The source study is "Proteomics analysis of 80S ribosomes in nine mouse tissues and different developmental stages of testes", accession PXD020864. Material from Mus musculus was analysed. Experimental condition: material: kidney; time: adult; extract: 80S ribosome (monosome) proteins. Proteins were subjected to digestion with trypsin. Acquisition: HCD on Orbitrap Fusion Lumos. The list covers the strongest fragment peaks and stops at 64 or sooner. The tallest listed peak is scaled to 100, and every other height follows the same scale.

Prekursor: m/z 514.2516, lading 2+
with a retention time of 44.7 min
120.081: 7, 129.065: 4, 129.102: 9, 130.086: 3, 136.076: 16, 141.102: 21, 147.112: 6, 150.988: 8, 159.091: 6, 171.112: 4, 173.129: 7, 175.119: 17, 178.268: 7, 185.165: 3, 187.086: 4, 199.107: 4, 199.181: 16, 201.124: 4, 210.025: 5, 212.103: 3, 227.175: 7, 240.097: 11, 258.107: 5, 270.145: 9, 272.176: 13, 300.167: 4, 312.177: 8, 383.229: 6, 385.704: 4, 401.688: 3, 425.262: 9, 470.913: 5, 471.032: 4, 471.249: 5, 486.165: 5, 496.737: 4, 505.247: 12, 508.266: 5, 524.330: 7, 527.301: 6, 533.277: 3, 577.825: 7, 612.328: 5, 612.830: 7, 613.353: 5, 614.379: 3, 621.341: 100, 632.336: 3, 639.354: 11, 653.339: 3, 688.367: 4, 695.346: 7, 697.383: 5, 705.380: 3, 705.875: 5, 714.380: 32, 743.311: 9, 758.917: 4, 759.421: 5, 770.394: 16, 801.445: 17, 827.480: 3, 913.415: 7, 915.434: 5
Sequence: EQMDVIHR
Probability correct: 99%
Modified residues: none; Elemental formula: C42H70N14O14S; Calculated monoisotopic mass: 1026.4917 Da; Error: -2.9 ppm; Explained intensity: 37%; Bonds covered: 6 of 7; Source protein: Dipeptidase 1 (Dpep1, P31428); Residues: 100-107; Specificity: one end was not made by the enzyme; Residues the ladder does not order: E1-Q2
Ion assignments:
120.081: 7 (none), 129.065: 4 (none), 129.102: 9 (none), 130.086: 3 (none), 136.076: 16 (none), 141.102: 21 (none), 147.112: 6 (none), 150.988: 8 (none), 159.091: 6 (none), 171.112: 4 (none), 173.129: 7 (none), 175.119: 17 (y1), 178.268: 7 (none), 185.165: 3 (none), 187.086: 4 (none), 199.107: 4 (none), 199.181: 16 (none), 201.124: 4 (none), 210.025: 5 (none), 212.103: 3 (none), 227.175: 7 (none), 240.097: 11 (b2-H2O), 258.107: 5 (b2), 270.145: 9 (none), 272.176: 13 (none), 300.167: 4 (none), 312.177: 8 (y2), 383.229: 6 (none), 385.704: 4 (y6++), 401.688: 3 (none), 425.262: 9 (y3), 470.913: 5 (none), 471.032: 4 (none), 471.249: 5 (none), 486.165: 5 (b4-H2O), 496.737: 4 (none), 505.247: 12 (precursor-H2O++), 508.266: 5 (none), 524.330: 7 (y4), 527.301: 6 (none), 533.277: 3 (none), 577.825: 7 (none), 612.328: 5 (none), 612.830: 7 (none), 613.353: 5 (none), 614.379: 3 (none), 621.341: 100 (y5-H2O), 632.336: 3 (none), 639.354: 11 (y5), 653.339: 3 (none), 688.367: 4 (none), 695.346: 7 (none), 697.383: 5 (none), 705.380: 3 (none), 705.875: 5 (none), 714.380: 32 (none), 743.311: 9 (none), 758.917: 4 (none), 759.421: 5 (none), 770.394: 16 (y6), 801.445: 17 (none), 827.480: 3 (none), 913.415: 7 (none), 915.434: 5 (none)